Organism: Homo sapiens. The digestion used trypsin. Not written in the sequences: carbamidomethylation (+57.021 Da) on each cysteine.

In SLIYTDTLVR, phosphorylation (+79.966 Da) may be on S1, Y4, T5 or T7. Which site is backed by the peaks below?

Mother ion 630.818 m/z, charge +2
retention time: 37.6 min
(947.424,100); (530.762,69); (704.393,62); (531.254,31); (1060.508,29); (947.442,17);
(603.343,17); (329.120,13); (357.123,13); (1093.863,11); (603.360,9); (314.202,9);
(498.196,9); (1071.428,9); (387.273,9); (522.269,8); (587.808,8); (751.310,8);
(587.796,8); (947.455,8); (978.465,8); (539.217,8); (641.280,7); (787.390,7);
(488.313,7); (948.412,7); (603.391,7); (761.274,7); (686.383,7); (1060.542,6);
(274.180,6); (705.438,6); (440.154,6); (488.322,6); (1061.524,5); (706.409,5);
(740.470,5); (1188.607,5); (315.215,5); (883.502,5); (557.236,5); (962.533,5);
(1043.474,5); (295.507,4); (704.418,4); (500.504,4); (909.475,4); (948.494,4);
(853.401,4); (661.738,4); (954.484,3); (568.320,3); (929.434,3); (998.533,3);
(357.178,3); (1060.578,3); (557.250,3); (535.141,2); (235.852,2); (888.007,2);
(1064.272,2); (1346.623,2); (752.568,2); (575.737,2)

The observation of b4 at 557.236 and y6 at 704.393 is consistent with Y4 and inconsistent with T5. The signal assigned to y8++ at 530.762, y7 at 947.424 and y8 at 1060.508 is compatible with Y4 and not with S1. Evidence: y4 at 488.322, y5 at 603.343 and y6 at 704.393. Fits Y4. Does not fit T7. Localized to Y4: SLIY(ph)TDTLVR.

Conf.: 99%
Explained peaks:
- 947.424: y7
- 530.762: y8++
- 704.393: y6
- 1060.508: y8
- 603.343: y5
- 357.123: int. IY(ph)
- 314.202: b3
- 387.273: y3
- 539.217: b4-H2O
- 686.383: y6-H2O
- 488.322: y4
- 557.236: b4
- 1043.474: y8-NH3